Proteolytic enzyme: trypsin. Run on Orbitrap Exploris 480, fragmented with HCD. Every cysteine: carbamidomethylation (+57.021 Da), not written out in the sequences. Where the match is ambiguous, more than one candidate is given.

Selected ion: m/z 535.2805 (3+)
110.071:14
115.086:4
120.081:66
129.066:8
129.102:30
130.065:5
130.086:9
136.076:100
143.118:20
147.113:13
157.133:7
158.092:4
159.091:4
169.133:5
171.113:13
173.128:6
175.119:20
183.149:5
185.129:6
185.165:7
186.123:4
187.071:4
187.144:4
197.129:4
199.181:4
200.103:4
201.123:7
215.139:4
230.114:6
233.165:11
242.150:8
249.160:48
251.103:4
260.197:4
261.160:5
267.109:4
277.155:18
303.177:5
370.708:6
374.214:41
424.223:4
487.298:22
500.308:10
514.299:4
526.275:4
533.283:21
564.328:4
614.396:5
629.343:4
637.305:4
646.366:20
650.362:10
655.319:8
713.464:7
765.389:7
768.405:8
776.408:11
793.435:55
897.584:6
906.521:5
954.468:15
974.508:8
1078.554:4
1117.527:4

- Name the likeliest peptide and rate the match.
  AGFLHELADYIAQR [0.99]

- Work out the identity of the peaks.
  175.119 = y1+, 303.177 = y2+, 374.214 = y3+, 487.298 = y4+, 650.362 = y5+, 765.389 = y6+, 1078.554 = y9+, 129.066 = b2+, 526.275 = b5+, 655.319 = b6+, 768.405 = b7+, 954.468 = b9+, 1117.527 = b10+, 158.092 = y1-NH3+, 637.305 = b6-H2O+, 157.133 = internal-LA-CO, 185.129 = internal-LA, 187.071 = internal-AD, 200.103 = internal-AQ, 233.165 = internal-FL-CO, 249.160 = internal-YI-CO, 261.160 = internal-FL, 267.109 = internal-HE, 277.155 = internal-YI, 110.071 = Imm-H, 120.081 = Imm-F, 136.076 = Imm-Y

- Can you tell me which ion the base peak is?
  The annotation at m/z 136.076 is Imm-Y, which stands for the immonium ion of tyrosine.

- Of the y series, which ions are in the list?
  y1, y2, y3, y4, y5, y6 and y9.

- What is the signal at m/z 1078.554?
  m/z 1078.554 is due to y9+, that is, the last 9 residues (ELADYIAQR), charge 1+.